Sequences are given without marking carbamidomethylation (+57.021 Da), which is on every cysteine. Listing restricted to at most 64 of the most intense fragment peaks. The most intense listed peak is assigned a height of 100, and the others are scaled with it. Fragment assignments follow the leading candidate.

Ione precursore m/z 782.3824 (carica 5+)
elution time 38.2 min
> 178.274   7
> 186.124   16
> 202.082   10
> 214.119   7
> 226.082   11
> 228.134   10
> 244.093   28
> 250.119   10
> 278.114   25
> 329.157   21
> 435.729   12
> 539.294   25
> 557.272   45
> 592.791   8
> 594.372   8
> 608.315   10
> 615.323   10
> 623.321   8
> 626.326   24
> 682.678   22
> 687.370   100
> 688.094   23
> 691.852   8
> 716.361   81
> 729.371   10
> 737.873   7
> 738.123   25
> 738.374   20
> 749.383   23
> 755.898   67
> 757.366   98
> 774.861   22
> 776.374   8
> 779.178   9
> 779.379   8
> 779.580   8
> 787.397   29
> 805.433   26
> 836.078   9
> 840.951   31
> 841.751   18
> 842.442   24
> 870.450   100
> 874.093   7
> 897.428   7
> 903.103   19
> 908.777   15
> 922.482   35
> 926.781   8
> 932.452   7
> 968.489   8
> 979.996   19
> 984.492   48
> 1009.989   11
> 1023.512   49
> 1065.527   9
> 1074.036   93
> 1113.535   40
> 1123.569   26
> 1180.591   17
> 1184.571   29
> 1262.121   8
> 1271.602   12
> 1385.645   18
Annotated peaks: internal NV-CO 186.12, internal SN 202.08, internal NV 214.12, internal NE-H2O 226.08, internal IN 228.13, internal NE 244.09, internal NY-CO 250.12, internal NY 278.11, b2 329.16, b7 2+ 435.73, b4 539.29, b9 2+ 557.27, b10 2+ 592.79, b5-H2O 608.32, y17 3+ 615.32, b5 626.33, y19 3+ 682.68, y13 2+ 687.37, y20 3+ 716.36, a6 729.37, y21 3+ 749.38, y14 2+ 755.90, b6 757.37, b13 2+ 774.86, y22 3+ 787.40, y15 2+ 805.43, y16 2+ 840.95, y23 3+ 841.75, b7 870.45, y25 3+ 908.78, y17 2+ 922.48, y26 3+ 932.45, y18 2+ 980.00, b8 984.49, y19 2+ 1023.51, y20-NH3 2+ 1065.53, y20 2+ 1074.04, b9 1113.54, y21 2+ 1123.57, y22 2+ 1180.59, b10 1184.57, y23 2+ 1262.12, b11 1271.60, b12 1385.65
Match: (carb)-ERPISMINEASNYNVTSDYAVHPMSPVGRTSRASK
Probability correct: 0.70
Close rivals: something unlisted - 0.30
Observed mass: 3906.876 Da

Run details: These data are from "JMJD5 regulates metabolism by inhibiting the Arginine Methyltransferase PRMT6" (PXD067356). Organisms in this study: Homo sapiens and Mus musculus. Experimental condition: genotype: JMJD5 catalytically dead mutant. Digest: trypsin. Instrument: Orbitrap Fusion Lumos; fragmentation: HCD.